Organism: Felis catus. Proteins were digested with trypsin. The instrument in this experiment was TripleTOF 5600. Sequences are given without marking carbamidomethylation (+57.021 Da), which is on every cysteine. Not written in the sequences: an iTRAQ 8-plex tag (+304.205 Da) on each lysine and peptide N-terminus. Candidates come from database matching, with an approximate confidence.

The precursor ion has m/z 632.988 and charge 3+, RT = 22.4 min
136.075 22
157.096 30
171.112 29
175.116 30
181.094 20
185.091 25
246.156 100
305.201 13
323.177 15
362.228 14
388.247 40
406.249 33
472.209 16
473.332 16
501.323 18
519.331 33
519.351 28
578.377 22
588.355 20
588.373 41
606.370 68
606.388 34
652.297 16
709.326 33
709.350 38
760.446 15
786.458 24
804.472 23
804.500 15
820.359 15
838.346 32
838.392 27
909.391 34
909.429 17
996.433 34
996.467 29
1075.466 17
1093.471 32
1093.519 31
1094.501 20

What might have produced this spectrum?
TLSPTPSAEGYQDAR 0.99

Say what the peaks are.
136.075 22 immonium Y
157.096 30 internal-SP-CO
171.112 29 unknown
175.116 30 y1
181.094 20 y3++
185.091 25 internal-SP
246.156 100 y2
305.201 13 unknown
323.177 15 unknown
362.228 14 unknown
388.247 40 unknown
406.249 33 unknown
472.209 16 y4-NH3
473.332 16 unknown
501.323 18 b2-H2O
519.331 33 unknown
519.351 28 b2
578.377 22 a3
588.355 20 unknown
588.373 41 b3-H2O
606.370 68 b3
606.388 34 unknown
652.297 16 y5
709.326 33 y6
709.350 38 unknown
760.446 15 unknown
786.458 24 b5-H2O
804.472 23 b5
804.500 15 unknown
820.359 15 y7-H2O
838.346 32 unknown
838.392 27 unknown
909.391 34 y8
909.429 17 unknown
996.433 34 y9
996.467 29 unknown
1075.466 17 y10-H2O
1093.471 32 y10
1093.519 31 unknown
1094.501 20 unknown

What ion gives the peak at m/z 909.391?
What appears at m/z 909.391 is y8, namely the last 8 residues (AEGYQDAR), charge 1+.

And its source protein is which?
Actin binding LIM protein 1 (ABLIM1, A0ABI7WTD5), residues 445 to 459.

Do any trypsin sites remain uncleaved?
Count: 0.